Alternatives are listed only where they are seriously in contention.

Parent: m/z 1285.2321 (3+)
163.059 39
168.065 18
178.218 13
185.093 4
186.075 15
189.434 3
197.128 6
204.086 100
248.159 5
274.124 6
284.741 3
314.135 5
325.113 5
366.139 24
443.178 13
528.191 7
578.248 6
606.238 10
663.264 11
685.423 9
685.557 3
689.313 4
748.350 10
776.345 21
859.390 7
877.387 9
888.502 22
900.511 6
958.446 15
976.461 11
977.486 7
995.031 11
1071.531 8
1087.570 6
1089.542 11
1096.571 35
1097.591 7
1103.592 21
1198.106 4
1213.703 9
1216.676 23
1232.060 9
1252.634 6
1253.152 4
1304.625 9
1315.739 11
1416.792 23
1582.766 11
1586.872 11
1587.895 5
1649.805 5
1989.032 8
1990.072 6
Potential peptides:
  SPEEYGITVISQPLN[+1864.6342]LTK [very likely, 90%]
Modified residues: an N-glycan of composition HexNAc2Hex9 on N15
Theoretical neutral mass: 3852.6808 Da
Precursor error: -1.6 ppm
Bonds covered: 11 of 17
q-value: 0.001
Species: Homo sapiens
Measured neutral mass: 3852.674 Da
Order not shown by the fragments: S1-P2, S11-Q12, P13-L16, T17-K18
Matched peaks: HexNAc-2H2O (168.065) | b2 (185.093) | HexNAc-H2O (186.075) | HexNAc (204.086) | y2 (248.159) | b3 (314.135) | HexHexNAc (366.139) | b4 (443.178) | Hex2HexNAc (528.191) | a5 (578.248) | b5 (606.238) | b6 (663.264) | y6 (685.423) | internal-PEEYGI (689.313) | a7 (748.350) | b7 (776.345) | b8-H2O (859.390) | b8 (877.387) | y8 (900.511) | b9-H2O (958.446) | b9 (976.461) | Y0 2+ (995.031) | b10-H2O (1071.531) | b10 (1089.542) | Y1 2+ (1096.571) | Y2 2+ (1198.106) | y11 (1213.703) | b12 (1304.625) | Y0 (1989.032)

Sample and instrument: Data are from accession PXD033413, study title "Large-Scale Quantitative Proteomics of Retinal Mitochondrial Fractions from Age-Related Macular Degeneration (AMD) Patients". Taxonomy: Homo sapiens. Sample details: material: retinal pigment epithelium, organelle-enriched fraction; clinical group: early AMD (Minnesota Grading System stage 2). Digest: trypsin. Measurements were performed with Orbitrap Fusion Lumos as the instrument.